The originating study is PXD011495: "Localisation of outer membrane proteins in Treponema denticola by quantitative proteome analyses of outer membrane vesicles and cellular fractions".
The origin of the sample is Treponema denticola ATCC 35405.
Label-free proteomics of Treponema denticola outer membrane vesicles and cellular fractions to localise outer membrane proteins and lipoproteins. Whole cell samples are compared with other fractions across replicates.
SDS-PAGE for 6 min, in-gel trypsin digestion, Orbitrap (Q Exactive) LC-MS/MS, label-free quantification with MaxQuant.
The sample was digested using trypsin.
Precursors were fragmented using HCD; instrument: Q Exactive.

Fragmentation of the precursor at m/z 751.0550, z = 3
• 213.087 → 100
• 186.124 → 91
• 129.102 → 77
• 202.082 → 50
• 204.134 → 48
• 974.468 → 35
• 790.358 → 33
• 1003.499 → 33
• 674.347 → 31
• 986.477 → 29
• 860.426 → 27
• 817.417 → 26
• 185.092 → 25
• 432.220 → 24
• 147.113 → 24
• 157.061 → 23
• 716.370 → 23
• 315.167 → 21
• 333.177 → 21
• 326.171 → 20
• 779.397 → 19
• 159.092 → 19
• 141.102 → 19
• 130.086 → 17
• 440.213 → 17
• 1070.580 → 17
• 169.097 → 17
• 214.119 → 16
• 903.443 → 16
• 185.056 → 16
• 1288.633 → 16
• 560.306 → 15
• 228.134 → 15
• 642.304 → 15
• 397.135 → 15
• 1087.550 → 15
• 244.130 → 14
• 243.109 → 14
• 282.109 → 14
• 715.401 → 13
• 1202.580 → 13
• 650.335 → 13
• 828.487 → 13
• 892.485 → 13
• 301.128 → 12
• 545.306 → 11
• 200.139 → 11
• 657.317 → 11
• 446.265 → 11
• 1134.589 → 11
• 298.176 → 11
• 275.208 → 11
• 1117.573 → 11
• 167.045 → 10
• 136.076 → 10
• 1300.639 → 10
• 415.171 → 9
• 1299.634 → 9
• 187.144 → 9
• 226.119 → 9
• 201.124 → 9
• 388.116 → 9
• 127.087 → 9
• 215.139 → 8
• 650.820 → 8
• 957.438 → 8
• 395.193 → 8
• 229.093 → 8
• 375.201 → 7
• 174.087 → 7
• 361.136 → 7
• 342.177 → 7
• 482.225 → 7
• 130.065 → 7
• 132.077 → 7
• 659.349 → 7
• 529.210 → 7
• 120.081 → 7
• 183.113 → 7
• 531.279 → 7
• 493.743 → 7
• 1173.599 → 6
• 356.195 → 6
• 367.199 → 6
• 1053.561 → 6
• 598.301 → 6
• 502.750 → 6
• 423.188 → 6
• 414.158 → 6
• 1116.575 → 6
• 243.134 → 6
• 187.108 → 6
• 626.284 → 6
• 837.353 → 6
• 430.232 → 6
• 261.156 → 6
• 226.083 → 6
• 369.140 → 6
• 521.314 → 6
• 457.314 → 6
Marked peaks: y1-H2O = 129.102, y1-NH3 = 130.086, y1 = 147.113, b2-H2O = 226.119, b2 = 244.130, y2 = 275.208, b4 = 430.232, y4-CH4SO = 457.314, b10-H2O^2 = 493.743, b10^2 = 502.750, y4 = 521.314, b5 = 531.279, b7-H2O = 657.317, y6-CH4SO = 715.401, y6 = 779.397, b8 = 790.358, y7-CH4SO = 828.487, y7 = 892.485, b9 = 903.443, b10-H2O = 986.477, y9-CH4SO = 1070.580, y9-H2O = 1116.575, b11 = 1117.573, y9 = 1134.589
Possible identities:
#1 KDSVTGSDLTINQIEEM[Oxidation]VKK (very strong)
Elemental formula: C94H163N25O36S; Theoretical neutral mass: 2250.1413 Da; Bond coverage: 12 of 19; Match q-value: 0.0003; Protein match: Thioredoxin (trxA, Q73PQ3); Species: Treponema denticola; Observed mass: 2250.143 Da; Order taken from the database: K1-D2, S3-V4, G6-D8, N12-Q13, M17-V18